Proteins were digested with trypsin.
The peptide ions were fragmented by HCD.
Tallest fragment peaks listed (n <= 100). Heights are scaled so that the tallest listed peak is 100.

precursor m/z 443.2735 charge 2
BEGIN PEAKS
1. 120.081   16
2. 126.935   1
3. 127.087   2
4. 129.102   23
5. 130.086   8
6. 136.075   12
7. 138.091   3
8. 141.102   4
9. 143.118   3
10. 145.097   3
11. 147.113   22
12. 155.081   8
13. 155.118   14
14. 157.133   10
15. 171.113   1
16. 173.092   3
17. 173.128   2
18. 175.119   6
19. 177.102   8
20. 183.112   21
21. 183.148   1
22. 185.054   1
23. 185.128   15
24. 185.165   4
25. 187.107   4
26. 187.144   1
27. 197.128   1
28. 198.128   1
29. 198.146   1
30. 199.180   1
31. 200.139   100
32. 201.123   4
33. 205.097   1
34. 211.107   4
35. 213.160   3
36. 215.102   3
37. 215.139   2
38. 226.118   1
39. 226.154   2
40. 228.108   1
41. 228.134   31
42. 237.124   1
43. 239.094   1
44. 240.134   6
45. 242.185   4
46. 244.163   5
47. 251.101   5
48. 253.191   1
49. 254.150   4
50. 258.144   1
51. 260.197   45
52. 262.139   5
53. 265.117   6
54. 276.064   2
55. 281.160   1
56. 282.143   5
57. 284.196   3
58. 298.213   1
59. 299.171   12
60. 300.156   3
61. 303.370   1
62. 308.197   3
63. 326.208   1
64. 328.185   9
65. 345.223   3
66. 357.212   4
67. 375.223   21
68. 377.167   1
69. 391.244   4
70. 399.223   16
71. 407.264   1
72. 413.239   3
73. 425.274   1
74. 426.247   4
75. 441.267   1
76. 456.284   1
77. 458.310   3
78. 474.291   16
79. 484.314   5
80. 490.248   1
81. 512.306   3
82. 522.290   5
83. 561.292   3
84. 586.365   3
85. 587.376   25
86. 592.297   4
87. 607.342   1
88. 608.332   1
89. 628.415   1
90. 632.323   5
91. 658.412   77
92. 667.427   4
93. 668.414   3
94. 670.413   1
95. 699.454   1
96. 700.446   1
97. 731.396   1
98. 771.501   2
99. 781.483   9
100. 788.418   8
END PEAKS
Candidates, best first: {"NLALVDLK": "secure"}
Modifications: none; Monoisotopic mass: 884.5331 Da; Precursor error: -0.8 ppm; Explained intensity: 65%; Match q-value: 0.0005; Order not fixed by the main ion series: none
Matched peaks: 147.113 is y1, 260.197 is y2, 375.223 is y3, 474.291 is y4, 587.376 is y5, 658.412 is y6, 771.501 is y7, 228.134 is b2, 299.171 is b3, 129.102 is y1-H2O, 130.086 is y1-NH3, 242.185 is y2-H2O, 357.212 is y3-H2O, 456.284 is y4-H2O, 211.107 is b2-NH3, 281.160 is b3-H2O, 282.143 is b3-NH3, 200.139 is a2, 157.133 is internal-LA-CO, 185.128 is internal-LA, 185.165 is internal-LV-CO, 187.107 is internal-VD-CO, 213.160 is internal-LV, 215.102 is internal-VD, 284.196 is internal-ALV, 298.213 is internal-LAL, 328.185 is internal-LVD, 399.223 is internal-ALVD, 441.267 is internal-LVDL